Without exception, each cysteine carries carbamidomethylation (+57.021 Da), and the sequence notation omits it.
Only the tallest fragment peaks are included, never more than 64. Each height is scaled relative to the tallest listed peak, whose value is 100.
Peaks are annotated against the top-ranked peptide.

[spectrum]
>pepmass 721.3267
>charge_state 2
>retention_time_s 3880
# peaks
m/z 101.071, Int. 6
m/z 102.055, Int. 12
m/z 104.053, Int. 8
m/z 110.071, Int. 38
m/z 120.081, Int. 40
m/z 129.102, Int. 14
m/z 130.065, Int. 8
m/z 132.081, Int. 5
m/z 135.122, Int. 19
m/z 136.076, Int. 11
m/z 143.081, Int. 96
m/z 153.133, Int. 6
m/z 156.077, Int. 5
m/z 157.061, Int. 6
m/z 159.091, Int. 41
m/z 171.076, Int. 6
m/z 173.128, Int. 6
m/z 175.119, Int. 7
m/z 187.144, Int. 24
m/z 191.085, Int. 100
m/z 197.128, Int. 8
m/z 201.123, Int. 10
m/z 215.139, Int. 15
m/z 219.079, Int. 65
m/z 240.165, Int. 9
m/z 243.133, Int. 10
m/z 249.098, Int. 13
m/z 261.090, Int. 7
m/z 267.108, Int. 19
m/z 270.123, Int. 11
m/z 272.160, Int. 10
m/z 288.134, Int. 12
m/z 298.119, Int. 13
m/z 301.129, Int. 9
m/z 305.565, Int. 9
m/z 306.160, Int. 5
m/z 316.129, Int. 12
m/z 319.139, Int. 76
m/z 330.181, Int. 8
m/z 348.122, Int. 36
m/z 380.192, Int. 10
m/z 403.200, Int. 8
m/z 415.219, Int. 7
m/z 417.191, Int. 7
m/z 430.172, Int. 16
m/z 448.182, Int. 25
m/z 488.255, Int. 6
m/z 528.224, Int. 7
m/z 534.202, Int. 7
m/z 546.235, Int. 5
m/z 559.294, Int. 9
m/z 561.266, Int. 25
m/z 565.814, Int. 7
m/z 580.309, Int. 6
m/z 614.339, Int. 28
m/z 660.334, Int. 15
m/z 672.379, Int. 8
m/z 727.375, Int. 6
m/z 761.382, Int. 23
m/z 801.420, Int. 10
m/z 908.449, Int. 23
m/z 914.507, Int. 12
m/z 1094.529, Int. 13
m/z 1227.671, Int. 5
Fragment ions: 102.06 [E immonium], 104.05 [M immonium], 110.07 [H immonium], 120.08 [F immonium], 136.08 [Y immonium], 159.09 [W immonium], 173.13 [int. TV-CO], 191.09 [a2], 201.12 [int. TV], 215.14 [int. IE-CO], 219.08 [b2], 243.13 [int. IE], 249.10 [int. EH-H2O], 261.09 [int. ME], 267.11 [int. EH], 288.13 [int. EW-CO], 298.12 [int. EW-H2O], 301.13 [y2-H2O], 316.13 [int. EW], 319.14 [y2], 348.12 [b3], 380.19 [int. IEH], 430.17 [y3-H2O], 448.18 [y3], 534.20 [b4], 561.27 [y4], 660.33 [y5], 761.38 [y6], 908.45 [y7], 1094.53 [y8]
Peptide call: SMEWFTVIEHY
Certainty: 99%
PTMs: none
Calculated mass: 1440.6384 Da
Error: +0.3 ppm
Share of listed intensity explained: 64%
Cleavages seen: 8 of 10
Termini: one end was not made by the enzyme
Stretches of unproven order: S1-M2, H10-Y11

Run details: The sample originates from Mus musculus. Sample details: treatment: pulsed SILAC heavy lysine diet. The digesting enzyme was trypsin. Precursors were fragmented using HCD.